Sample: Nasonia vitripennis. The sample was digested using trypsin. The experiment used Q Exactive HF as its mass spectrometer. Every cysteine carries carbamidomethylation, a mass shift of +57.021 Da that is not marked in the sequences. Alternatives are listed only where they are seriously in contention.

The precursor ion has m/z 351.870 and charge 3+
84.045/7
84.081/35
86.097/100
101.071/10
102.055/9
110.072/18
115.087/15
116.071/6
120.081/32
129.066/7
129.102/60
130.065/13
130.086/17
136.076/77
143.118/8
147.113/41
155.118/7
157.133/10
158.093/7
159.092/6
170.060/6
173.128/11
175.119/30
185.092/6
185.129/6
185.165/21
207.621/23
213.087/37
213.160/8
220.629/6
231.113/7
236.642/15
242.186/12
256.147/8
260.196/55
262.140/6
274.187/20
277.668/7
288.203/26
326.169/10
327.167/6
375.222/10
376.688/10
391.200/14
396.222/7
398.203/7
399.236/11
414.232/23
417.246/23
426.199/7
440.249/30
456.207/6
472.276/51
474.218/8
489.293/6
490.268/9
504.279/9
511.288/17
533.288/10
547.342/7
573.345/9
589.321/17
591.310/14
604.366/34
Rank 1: IKGDPAPDLK, probability 99%
Molecular formula: C47H80N12O15 | Intensity explained: 43% | Backbone bonds with an ion: 7 of 9 | Precursor neutral mass: 1052.588 Da
Annotated peaks:
84.045/7 <?>
84.081/35 <imm(K-NH3)>
86.097/100 <imm(L/I)>
101.071/10 <?>
102.055/9 <?>
110.072/18 <?>
115.087/15 <?>
116.071/6 <?>
120.081/32 <?>
129.066/7 <?>
129.102/60 <y(1)-H2O>
130.065/13 <?>
130.086/17 <y(1)-NH3>
136.076/77 <?>
143.118/8 <?>
147.113/41 <y(1)>
155.118/7 <?>
157.133/10 <?>
158.093/7 <?>
159.092/6 <?>
170.060/6 <?>
173.128/11 <?>
175.119/30 <?>
185.092/6 <?>
185.129/6 <?>
185.165/21 <?>
207.621/23 <b(4)++>
213.087/37 <?>
213.160/8 <?>
220.629/6 <?>
231.113/7 <?>
236.642/15 <y(4)++>
242.186/12 <b(2)>
256.147/8 <b(5)++>
260.196/55 <y(2)>
262.140/6 <?>
274.187/20 <?>
277.668/7 <?>
288.203/26 <?>
326.169/10 <int. PDL>
327.167/6 <?>
375.222/10 <y(3)>
376.688/10 <?>
391.200/14 <?>
396.222/7 <b(4)-H2O>
398.203/7 <int. KGDP>
399.236/11 <?>
414.232/23 <b(4)>
417.246/23 <?>
426.199/7 <?>
440.249/30 <?>
456.207/6 <?>
472.276/51 <y(4)>
474.218/8 <?>
489.293/6 <?>
490.268/9 <?>
504.279/9 <?>
511.288/17 <b(5)>
533.288/10 <?>
547.342/7 <?>
573.345/9 <?>
589.321/17 <?>
591.310/14 <?>
604.366/34 <?>